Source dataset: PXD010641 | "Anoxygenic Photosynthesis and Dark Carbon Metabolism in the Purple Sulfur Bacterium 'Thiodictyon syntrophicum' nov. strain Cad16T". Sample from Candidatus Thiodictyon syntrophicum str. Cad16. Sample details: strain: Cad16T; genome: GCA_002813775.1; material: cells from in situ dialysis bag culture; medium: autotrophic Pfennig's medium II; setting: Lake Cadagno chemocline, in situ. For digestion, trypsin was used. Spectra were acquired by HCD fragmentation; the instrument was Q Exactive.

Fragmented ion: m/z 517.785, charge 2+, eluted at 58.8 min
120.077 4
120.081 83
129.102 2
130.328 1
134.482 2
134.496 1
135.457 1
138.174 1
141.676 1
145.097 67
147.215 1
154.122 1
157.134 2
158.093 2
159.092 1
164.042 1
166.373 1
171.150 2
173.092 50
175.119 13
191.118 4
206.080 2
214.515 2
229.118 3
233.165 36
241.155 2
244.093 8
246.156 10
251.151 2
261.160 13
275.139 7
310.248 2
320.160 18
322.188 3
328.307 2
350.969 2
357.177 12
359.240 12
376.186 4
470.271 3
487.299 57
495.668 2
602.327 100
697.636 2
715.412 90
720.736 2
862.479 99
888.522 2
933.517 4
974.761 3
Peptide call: TAFLDQLAR (99%)
PTMs: none; Elemental formula: C46H75N13O14; Calculated monoisotopic mass: 1033.5556 Da; Intensity explained: 91%; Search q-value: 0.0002; From protein: Gas vesicle protein GvpFL (THSYN_11800, A0A2K8UGS0); Taxon: Candidatus Thiodictyon; Neutral mass: 1033.555 Da; Stretches of unproven order: none
Matched peaks:
120.081 imm(F)
145.097 a2
158.093 y1-17
173.092 b2
175.119 y1
229.118 internal-LD
233.165 internal-FL-28
244.093 internal-DQ
246.156 y2
261.160 internal-FL
320.160 b3
357.177 internal-LDQ
359.240 y3
376.186 internal-FLD
470.271 y4-17
487.299 y4
602.327 y5
715.412 y6
862.479 y7
933.517 y8